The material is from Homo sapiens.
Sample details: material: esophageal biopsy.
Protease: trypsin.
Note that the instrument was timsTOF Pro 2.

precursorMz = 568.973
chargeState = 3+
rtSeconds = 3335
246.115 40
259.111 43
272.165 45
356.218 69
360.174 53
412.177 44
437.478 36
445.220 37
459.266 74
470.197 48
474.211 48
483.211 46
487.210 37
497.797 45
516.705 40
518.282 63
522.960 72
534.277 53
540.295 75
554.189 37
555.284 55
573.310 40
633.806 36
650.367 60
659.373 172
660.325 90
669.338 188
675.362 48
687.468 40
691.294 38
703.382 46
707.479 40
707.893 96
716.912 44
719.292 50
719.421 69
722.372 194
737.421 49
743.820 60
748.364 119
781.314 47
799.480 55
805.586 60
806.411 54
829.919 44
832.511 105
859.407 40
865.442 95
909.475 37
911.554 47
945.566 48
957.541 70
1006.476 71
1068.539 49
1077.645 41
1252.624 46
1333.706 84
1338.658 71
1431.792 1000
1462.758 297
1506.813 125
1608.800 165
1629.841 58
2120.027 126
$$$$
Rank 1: no peptide assigned
Observed mass: 1703.897 Da